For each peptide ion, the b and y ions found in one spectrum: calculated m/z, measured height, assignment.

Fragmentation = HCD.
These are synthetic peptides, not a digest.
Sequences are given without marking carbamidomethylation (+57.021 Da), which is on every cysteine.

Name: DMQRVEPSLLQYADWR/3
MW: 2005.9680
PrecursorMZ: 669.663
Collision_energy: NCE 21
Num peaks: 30
175.119 3 y(1)
247.075 2 b(2)
355.666 4 y(5)++
361.198 29 y(2)
419.696 14 y(6)++
428.703 2 b(7)++
472.219 5 b(8)++
476.225 35 y(3)
476.238 35 y(7)++
528.761 52 b(9)++
532.780 5 y(8)++
547.262 46 y(4)
576.296 6 y(9)++
585.303 69 b(10)++
624.822 23 y(10)++
630.303 7 b(5)
649.332 44 b(11)++
710.326 100 y(5)
730.864 30 b(12)++
759.345 42 b(6)
766.382 7 b(13)++
838.384 86 y(6)
880.958 3 y(14)++
943.430 18 b(8)
951.468 22 y(7)
1056.514 72 b(9)
1151.584 2 y(9)
1169.598 25 b(10)
1248.637 2 y(10)
1297.657 6 b(11)

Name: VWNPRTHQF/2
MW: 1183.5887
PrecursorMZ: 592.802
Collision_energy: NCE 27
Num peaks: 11
166.086 43 y(1)
286.155 50 b(2)
294.145 47 y(2)
400.198 17 b(3)
446.233 14 b(7)++
450.228 25 y(7)++
510.262 57 b(8)++
543.267 47 y(8)++
785.405 96 y(6)
891.458 60 b(7)
899.448 100 y(7)

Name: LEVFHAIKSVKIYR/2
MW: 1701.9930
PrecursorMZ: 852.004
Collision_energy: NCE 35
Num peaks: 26
175.119 21 y(1)
243.134 75 b(2)
338.182 7 y(2)
342.202 29 b(3)
447.282 1 y(7)++
451.266 5 y(3)
489.271 3 b(4)
539.343 5 y(9)++
579.361 9 y(4)
607.872 49 y(10)++
626.330 20 b(5)
678.430 7 y(5)
681.406 19 y(11)++
697.367 28 b(6)
730.940 13 y(12)++
765.462 38 y(6)
795.462 6 y(13)++
810.451 7 b(7)
893.557 56 y(7)
938.546 2 b(8)
1006.641 68 y(8)
1025.578 2 b(9)
1077.678 100 y(9)
1214.737 43 y(10)
1361.805 15 y(11)
1460.874 3 y(12)

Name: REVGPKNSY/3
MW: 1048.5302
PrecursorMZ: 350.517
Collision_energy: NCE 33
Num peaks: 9
182.081 41 y(1)
269.113 8 y(2)
286.151 84 b(2)
385.219 36 b(3)
391.219 20 b(7)++
434.735 9 b(8)++
442.241 100 b(4)
539.294 27 b(5)
667.389 23 b(6)

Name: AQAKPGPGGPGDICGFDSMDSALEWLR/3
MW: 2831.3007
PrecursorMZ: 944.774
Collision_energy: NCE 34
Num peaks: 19
175.119 100 y(1)
200.103 79 b(2)
271.140 43 b(3)
288.203 33 y(2)
474.282 43 y(3)
603.325 71 y(4)
716.409 46 y(5)
764.405 28 b(9)
787.446 38 y(6)
874.478 95 y(7)
989.505 92 y(8)
1033.506 43 b(12)
1120.546 49 y(9)
1146.590 38 b(13)
1207.578 78 y(10)
1217.544 31 y(23)++
1322.604 81 y(11)
1526.694 42 y(13)
1686.725 24 y(14)

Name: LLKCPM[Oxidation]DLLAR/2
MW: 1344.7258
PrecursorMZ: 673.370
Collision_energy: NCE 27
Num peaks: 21
175.119 5 y(1)
227.175 9 b(2)
246.156 2 y(2)
355.270 10 b(3)
359.240 3 y(3)
416.223 2 y(7)++
472.324 12 y(4)
496.239 9 y(8)++
515.301 55 b(4)
560.286 100 y(9)++
587.351 1 y(5)
612.354 1 b(5)
616.828 23 y(10)++
734.387 1 y(6)
831.439 76 y(7)
874.416 4 b(7)
987.500 1 b(8)
991.470 58 y(8)
1100.584 1 b(9)
1119.565 17 y(9)
1171.621 1 b(10)

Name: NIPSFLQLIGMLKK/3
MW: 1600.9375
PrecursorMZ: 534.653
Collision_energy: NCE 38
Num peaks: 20
147.113 47 y(1)
228.134 38 b(2)
275.208 60 y(2)
288.681 2 y(5)++
345.223 1 y(6)++
388.292 29 y(3)
465.794 2 y(8)++
519.332 16 y(4)
522.336 2 y(9)++
576.354 100 y(5)
595.870 4 y(10)++
639.386 8 y(11)++
687.913 13 y(12)++
689.438 51 y(6)
728.423 2 b(13)++
802.522 47 y(7)
930.581 34 y(8)
1043.665 27 y(9)
1190.733 16 y(10)
1277.765 20 y(11)

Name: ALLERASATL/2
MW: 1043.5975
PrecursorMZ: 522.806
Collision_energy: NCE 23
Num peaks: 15
132.102 47 y(1)
185.128 52 b(2)
233.150 55 y(2)
298.213 9 b(3)
304.187 21 y(3)
406.735 4 b(8)++
430.745 17 y(8)++
457.259 29 b(9)++
618.357 9 y(6)
654.393 9 b(6)
741.425 18 b(7)
747.400 35 y(7)
812.462 74 b(8)
860.484 100 y(8)
913.510 44 b(9)

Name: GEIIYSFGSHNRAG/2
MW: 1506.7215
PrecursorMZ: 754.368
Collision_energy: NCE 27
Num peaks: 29
187.071 18 b(2)
300.155 100 b(3)
303.178 5 y(3)
349.670 1 y(7)++
413.239 29 b(4)
417.220 14 y(4)
423.204 4 y(8)++
466.720 11 y(9)++
548.252 37 y(10)++
554.279 11 y(5)
576.303 6 b(5)
604.794 37 y(11)++
641.311 11 y(6)
661.336 19 y(12)++
663.335 4 b(6)
681.333 12 b(12)++
698.333 43 y(7)
716.852 8 b(13)++
725.857 2 y(13)++
810.403 1 b(7)
845.401 34 y(8)
867.425 1 b(8)
932.433 72 y(9)
954.457 1 b(9)
1091.516 2 b(10)
1095.497 86 y(10)
1205.559 1 b(11)
1208.581 22 y(11)
1321.665 2 y(12)

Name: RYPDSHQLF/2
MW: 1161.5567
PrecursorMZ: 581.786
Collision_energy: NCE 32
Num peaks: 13
166.086 10 y(1)
279.170 4 y(2)
320.172 3 b(2)
378.675 21 b(6)++
407.229 1 y(3)
442.704 100 b(7)++
499.246 18 b(8)++
532.251 21 b(4)
619.283 11 b(5)
631.320 2 y(5)
756.342 42 b(6)
843.400 1 y(7)
884.401 8 b(7)

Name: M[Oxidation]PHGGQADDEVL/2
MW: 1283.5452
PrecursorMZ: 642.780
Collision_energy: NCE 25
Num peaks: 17
132.102 4 y(1)
231.170 16 y(2)
348.150 1 b(7)++
360.213 1 y(3)
382.154 1 b(3)
405.664 2 b(8)++
463.177 20 b(9)++
496.197 1 b(5)
527.698 100 b(10)++
577.233 33 b(11)++
624.256 3 b(6)
695.293 6 b(7)
810.320 15 b(8)
925.347 9 b(9)
1040.464 1 y(10)
1054.389 73 b(10)
1153.458 7 b(11)

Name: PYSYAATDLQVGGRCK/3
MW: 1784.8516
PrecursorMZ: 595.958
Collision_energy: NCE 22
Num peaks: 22
147.113 2 y(1)
261.123 25 b(2)
289.147 2 y(5)++
338.682 2 y(6)++
348.155 9 b(3)
402.711 2 y(7)++
459.253 6 y(8)++
511.219 1 b(4)
520.266 1 y(4)
567.290 4 y(10)++
577.287 12 y(5)
582.256 4 b(5)
602.809 11 y(11)++
638.327 15 y(12)++
653.293 2 b(6)
676.356 5 y(6)
719.859 16 y(13)++
763.375 100 y(14)++
804.414 2 y(7)
820.380 2 b(15)++
844.907 22 y(15)++
869.368 4 b(8)

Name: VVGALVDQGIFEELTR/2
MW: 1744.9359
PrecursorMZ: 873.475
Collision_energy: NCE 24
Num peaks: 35
175.119 6 y(1)
199.144 12 b(2)
256.166 14 b(3)
276.167 9 y(2)
327.203 32 b(4)
389.251 8 y(3)
440.287 63 b(5)
518.293 13 y(4)
539.355 30 b(6)
546.788 1 y(9)++
604.301 1 y(10)++
647.336 15 y(5)
653.836 4 y(11)++
654.382 12 b(7)
710.378 8 y(12)++
745.896 3 y(13)++
774.407 21 y(14)++
782.441 12 b(8)
794.404 42 y(6)
823.941 8 y(15)++
839.462 6 b(9)
907.488 12 y(7)
952.546 9 b(10)
964.510 51 y(8)
1092.568 27 y(9)
1099.615 2 b(11)
1207.595 100 y(10)
1228.657 3 b(12)
1306.664 66 y(11)
1357.700 2 b(13)
1419.748 27 y(12)
1470.784 1 b(14)
1490.785 2 y(13)
1547.806 16 y(14)
1571.832 1 b(15)